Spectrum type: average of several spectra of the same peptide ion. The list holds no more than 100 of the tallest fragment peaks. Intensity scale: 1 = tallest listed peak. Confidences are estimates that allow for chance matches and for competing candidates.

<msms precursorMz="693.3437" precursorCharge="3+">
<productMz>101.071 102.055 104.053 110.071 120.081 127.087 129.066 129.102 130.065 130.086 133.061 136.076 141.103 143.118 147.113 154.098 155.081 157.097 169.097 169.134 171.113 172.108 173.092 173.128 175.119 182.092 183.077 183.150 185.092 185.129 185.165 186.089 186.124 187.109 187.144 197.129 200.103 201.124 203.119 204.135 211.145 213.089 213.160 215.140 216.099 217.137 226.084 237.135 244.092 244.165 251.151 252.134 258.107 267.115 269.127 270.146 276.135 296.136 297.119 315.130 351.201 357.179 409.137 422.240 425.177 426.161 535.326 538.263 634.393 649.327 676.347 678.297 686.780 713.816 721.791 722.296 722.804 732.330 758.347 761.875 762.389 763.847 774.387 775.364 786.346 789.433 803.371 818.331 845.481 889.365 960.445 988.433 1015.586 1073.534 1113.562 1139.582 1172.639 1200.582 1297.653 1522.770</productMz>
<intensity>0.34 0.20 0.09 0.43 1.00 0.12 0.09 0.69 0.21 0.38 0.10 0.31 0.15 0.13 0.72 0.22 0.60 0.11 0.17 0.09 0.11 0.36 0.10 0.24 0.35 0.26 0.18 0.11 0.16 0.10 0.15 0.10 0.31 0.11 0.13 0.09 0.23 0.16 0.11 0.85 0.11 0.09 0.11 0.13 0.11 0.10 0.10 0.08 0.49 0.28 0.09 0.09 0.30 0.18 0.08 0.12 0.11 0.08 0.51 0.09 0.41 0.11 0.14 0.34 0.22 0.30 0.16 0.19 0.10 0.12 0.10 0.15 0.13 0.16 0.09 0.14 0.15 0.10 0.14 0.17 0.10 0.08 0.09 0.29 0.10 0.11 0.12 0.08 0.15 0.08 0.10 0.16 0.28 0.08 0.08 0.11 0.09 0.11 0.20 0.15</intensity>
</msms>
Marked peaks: 147.113 is y1; 204.135 is y2; 351.201 is y3; 422.240 is y4; 535.326 is y5; 634.393 is y6; 1113.562 is y10; 1200.582 is y11; 1297.653 is y12; 649.327 is y12^2; 1522.770 is y15; 761.875 is y15^2; 200.103 is b2; 129.102 is y1-H2O; 130.086 is y1-NH3; 186.124 is y2-H2O; 187.109 is y2-NH3; 182.092 is b2-H2O; 183.077 is b2-NH3; 296.136 is b3-H2O; 297.119 is b3-NH3; 425.177 is b4-H2O; 426.161 is b4-NH3; 538.263 is b5-H2O; 101.071 is a1; 172.108 is a2; 276.135 is internal-AFG; 315.130 is internal-ANE; 357.179 is internal-NEL; 409.137 is internal-QE[+21.9819]E; 102.055 is Imm-E; 120.081 is Imm-F; 762.389 is y15^2 M+1
Best hit: QANELPGAPSQEEAVIAFGK + a sodium ion in place of a proton (+21.982 Da) (site open)
Chance of being right: 0.99
Protein match: DNA-binding dual transcriptional regulator OmpR (ompR, P0AA16)
Species: Escherichia coli

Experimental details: The sample material stems from Escherichia coli. Spectra were acquired by HCD fragmentation.